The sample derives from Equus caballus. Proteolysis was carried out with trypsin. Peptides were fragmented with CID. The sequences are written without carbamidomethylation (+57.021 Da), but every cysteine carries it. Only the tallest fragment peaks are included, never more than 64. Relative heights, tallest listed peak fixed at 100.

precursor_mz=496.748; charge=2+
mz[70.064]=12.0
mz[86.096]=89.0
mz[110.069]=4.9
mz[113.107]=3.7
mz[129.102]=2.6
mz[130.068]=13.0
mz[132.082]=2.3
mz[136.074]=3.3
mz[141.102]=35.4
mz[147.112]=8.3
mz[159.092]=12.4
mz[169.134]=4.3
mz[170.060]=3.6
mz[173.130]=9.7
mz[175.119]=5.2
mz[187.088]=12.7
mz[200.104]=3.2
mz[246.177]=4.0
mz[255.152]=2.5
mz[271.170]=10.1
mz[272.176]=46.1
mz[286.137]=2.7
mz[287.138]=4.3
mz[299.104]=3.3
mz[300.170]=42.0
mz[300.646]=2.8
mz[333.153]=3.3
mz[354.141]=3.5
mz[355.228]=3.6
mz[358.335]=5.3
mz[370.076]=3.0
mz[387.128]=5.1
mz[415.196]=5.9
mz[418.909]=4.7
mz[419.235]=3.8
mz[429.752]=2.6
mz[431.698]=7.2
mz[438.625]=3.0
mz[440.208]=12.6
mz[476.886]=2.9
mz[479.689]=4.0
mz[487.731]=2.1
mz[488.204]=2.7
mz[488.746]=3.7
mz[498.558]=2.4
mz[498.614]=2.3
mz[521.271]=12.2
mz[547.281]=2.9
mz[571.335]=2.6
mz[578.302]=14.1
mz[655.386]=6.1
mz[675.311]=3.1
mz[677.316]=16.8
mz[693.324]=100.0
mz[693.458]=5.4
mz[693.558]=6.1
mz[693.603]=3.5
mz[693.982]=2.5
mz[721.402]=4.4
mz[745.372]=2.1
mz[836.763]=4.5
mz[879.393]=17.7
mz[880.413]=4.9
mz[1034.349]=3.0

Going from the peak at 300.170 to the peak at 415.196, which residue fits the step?
A difference of 115.026 is observed; it matches aspartate (D), residue mass 115.027.

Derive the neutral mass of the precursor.
It is 991.481 Da, since (m/z − 1.00728) × 2 gives that value.

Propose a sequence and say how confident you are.
#1 LWDGSGMVK 0.99

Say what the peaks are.
147.112 (y1) | 246.177 (y2) | 521.271 (y5) | 578.302 (y6) | 693.324 (y7) | 879.393 (y8) | 440.208 (y8++) | 300.170 (b2) | 415.196 (b3) | 129.102 (y1-H2O) | 675.311 (y7-H2O) | 431.698 (y8-NH3++) | 272.176 (a2) | 86.096 (L/I immonium) | 159.092 (W immonium)